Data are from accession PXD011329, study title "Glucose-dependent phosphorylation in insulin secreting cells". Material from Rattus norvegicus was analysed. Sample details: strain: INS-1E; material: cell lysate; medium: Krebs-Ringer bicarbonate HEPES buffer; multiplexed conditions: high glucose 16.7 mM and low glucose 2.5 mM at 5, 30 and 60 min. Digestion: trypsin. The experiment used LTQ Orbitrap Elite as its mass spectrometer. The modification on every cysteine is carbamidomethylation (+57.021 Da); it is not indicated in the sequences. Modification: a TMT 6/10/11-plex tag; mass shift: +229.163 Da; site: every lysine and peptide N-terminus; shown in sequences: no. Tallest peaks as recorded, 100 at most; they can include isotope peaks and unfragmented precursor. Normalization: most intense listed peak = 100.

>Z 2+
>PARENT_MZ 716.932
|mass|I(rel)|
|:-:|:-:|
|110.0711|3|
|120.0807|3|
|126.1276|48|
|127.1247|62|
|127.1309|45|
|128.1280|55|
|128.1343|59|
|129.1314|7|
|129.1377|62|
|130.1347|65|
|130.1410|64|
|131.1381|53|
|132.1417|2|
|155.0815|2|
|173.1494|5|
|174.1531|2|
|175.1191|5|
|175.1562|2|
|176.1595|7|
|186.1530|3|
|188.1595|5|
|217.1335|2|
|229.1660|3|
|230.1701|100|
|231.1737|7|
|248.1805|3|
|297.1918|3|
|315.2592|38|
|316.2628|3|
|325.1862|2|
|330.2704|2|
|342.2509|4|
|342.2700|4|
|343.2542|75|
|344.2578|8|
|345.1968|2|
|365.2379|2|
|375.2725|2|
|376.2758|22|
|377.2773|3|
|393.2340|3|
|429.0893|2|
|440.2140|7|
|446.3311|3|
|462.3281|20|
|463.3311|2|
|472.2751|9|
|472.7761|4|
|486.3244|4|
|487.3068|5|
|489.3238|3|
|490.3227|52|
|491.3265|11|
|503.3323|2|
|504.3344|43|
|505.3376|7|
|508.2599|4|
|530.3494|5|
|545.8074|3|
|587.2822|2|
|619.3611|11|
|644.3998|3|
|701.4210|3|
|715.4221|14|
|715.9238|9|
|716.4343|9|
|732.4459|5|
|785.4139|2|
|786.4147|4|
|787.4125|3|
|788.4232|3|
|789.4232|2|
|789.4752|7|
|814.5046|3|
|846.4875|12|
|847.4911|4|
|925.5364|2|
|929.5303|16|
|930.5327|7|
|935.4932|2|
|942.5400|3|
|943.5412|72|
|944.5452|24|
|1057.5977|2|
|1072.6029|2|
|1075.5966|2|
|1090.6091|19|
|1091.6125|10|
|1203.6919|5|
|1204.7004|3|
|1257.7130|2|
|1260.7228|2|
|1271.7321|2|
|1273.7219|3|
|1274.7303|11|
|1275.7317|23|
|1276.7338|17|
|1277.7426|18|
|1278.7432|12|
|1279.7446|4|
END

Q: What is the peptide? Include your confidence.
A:
#1 LFPGGLDQK: 99%

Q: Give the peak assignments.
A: 376.2758 y_1, 504.3344 y_2, 619.3611 y_3, 732.4459 y_4, 846.4875 y_6, 943.5412 y_7, 472.2751 y_7^2, 1090.6091 y_8, 545.8074 y_8^2, 343.2542 b_1, 490.3227 b_2, 644.3998 b_4, 701.4210 b_5, 814.5046 b_6, 929.5303 b_7, 1057.5977 b_8, 486.3244 y_2-H2O, 487.3068 y_2-NH3, 925.5364 y_7-H2O, 1072.6029 y_8-H2O, 315.2592 a_1, 462.3281 a_2, 155.0815 PG internal, 325.1862 PGGL internal, 440.2140 PGGLD internal, 120.0807 imm F, 230.1701 intact tag, 126.1276 reporter, 127.1247 reporter, 127.1309 reporter, 128.1280 reporter, 128.1343 reporter, 129.1314 reporter, 129.1377 reporter, 130.1347 reporter, 130.1410 reporter, 131.1381 reporter, 132.1417 reporter isotope, 231.1737 intact tag isotope, 316.2628 a_1 isotope, 344.2578 b_1 isotope, 377.2773 y_1 isotope, 463.3311 a_2 isotope, 472.7761 y_7^2 isotope, 491.3265 b_2 isotope, 505.3376 y_2 isotope, 847.4911 y_6 isotope, 930.5327 b_7 isotope, 944.5452 y_7 isotope, 1091.6125 y_8 isotope

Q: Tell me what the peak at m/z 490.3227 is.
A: m/z 490.3227 is labelled b_2, which refers to the first 2 residues (LF), charge 1+.

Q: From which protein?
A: Calreticulin (Calr, P18418), residues 112 to 120.

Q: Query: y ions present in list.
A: y1, y2, y3, y4, y6, y7 and y8.

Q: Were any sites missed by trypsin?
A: There are none.